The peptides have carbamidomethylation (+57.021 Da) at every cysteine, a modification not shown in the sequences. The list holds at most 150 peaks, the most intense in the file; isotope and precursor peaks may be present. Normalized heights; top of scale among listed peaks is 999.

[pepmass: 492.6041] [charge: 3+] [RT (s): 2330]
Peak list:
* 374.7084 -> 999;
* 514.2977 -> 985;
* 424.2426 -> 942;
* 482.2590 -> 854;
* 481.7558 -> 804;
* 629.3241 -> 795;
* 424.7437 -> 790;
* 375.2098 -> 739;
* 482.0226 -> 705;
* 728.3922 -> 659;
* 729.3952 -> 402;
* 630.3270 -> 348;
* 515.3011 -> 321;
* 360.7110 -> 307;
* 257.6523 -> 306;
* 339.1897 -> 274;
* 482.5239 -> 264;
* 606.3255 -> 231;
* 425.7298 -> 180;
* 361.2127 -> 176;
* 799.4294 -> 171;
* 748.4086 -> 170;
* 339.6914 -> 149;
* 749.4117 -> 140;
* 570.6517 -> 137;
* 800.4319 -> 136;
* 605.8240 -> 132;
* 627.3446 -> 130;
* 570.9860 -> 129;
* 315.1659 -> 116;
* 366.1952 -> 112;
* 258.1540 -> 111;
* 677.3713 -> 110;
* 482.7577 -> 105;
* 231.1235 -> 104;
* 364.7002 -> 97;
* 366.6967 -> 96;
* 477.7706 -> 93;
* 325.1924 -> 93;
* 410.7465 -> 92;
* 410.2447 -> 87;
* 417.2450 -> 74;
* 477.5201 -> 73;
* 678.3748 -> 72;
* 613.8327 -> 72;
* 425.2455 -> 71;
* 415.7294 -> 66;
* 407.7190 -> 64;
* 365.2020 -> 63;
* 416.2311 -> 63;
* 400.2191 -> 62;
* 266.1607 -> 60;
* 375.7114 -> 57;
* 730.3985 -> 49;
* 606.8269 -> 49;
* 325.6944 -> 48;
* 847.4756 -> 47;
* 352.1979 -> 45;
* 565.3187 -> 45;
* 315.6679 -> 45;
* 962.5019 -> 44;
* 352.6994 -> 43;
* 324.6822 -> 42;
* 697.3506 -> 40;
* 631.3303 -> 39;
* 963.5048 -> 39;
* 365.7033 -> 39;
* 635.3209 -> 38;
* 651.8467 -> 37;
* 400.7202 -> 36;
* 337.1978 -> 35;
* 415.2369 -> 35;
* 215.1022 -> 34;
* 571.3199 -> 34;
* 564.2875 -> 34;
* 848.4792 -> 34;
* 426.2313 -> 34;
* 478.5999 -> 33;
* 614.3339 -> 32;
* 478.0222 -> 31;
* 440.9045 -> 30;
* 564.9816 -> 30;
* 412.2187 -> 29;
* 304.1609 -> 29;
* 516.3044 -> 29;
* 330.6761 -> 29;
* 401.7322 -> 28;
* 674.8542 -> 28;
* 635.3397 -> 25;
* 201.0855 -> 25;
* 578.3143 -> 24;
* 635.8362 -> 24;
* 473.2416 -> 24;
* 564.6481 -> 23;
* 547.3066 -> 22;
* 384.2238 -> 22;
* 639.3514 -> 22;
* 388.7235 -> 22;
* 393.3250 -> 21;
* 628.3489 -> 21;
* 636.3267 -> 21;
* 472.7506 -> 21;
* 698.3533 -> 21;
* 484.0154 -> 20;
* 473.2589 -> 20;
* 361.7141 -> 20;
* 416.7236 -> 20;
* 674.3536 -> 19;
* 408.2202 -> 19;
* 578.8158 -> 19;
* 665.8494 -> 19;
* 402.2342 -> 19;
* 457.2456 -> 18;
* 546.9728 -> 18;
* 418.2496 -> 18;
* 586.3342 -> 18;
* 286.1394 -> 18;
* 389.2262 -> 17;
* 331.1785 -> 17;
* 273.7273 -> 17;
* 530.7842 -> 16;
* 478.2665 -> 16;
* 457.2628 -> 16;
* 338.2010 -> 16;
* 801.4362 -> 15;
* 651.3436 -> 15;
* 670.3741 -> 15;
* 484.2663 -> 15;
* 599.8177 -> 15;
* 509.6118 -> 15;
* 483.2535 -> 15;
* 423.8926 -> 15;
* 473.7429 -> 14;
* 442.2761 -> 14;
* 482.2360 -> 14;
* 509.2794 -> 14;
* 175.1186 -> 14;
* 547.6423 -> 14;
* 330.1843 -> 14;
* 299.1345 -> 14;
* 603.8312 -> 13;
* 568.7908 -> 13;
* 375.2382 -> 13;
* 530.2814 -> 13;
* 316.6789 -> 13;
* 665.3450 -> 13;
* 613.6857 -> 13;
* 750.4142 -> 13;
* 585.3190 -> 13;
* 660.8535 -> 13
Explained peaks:
mz,ion
175.1186,y(1)
304.1609,y(2)
417.2450,y(3)
514.2977,y(4)
257.6523,y(4)^2
629.3241,y(5)
315.1659,y(5)^2
728.3922,y(6)
364.7002,y(6)^2
799.4294,y(7)
400.2191,y(7)^2
605.8240,y(11)^2
674.3536,y(12)^2
266.1607,b(2)
564.2875,b(5)
677.3713,b(6)
339.1897,b(6)^2
748.4086,b(7)
374.7084,b(7)^2
847.4756,b(8)
424.2426,b(8)^2
962.5019,b(9)
481.7558,b(9)^2
530.2814,b(10)^2
651.3436,b(12)^2
665.3450,y(12)-18^2
330.1843,b(6)-18^2
330.6761,b(6)-17^2
366.1952,b(7)-17^2
415.2369,b(8)-18^2
415.7294,b(8)-17^2
472.7506,b(9)-18^2
473.2416,b(9)-17^2
578.3143,b(11)-17^2
215.1022,internal VD
286.1394,internal AVD
299.1345,internal PSN
412.2187,internal PSNI
483.2535,internal PSNIA
258.1540,y(4)^2 isotope
315.6679,y(5)^2 isotope
331.1785,b(6)-17^2 isotope
339.6914,b(6)^2 isotope
365.2020,y(6)^2 isotope
365.7033,y(6)^2 2nd isotope
366.6967,b(7)-17^2 isotope
375.2098,b(7)^2 isotope
375.7114,b(7)^2 2nd isotope
400.7202,y(7)^2 isotope
416.2311,b(8)-17^2 isotope
418.2496,y(3) isotope
424.7437,b(8)^2 isotope
425.2455,b(8)^2 2nd isotope
473.7429,b(9)-17^2 isotope
482.2590,b(9)^2 isotope
482.7577,b(9)^2 2nd isotope
515.3011,y(4) isotope
516.3044,y(4) 2nd isotope
530.7842,b(10)^2 isotope
578.8158,b(11)-17^2 isotope
630.3270,y(5) isotope
631.3303,y(5) 2nd isotope
665.8494,y(12)-18^2 isotope
674.8542,y(12)^2 isotope
678.3748,b(6) isotope
729.3952,y(6) isotope
730.3985,y(6) 2nd isotope
749.4117,b(7) isotope
750.4142,b(7) 2nd isotope
800.4319,y(7) isotope
801.4362,y(7) 2nd isotope
848.4792,b(8) isotope
963.5048,b(9) isotope
Hits:
- KHPSNIAVDPIER, 0.99
Modifications: none | Molecular formula: C64H106N20O20 | Mass error: +0.8 ppm | Explained intensity: 74% | Backbone bonds with an ion: 10 of 12 | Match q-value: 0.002 | Protein's organism: Mus musculus | Stretches of unproven order: P3-N5

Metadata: The sample comes from Mus musculus. Recorded for this sample: genotype: humanized sickle cell disease (Townes); material: urinary exosomes. Proteins were proteolysed with trypsin. Acquired on LTQ Orbitrap with CID.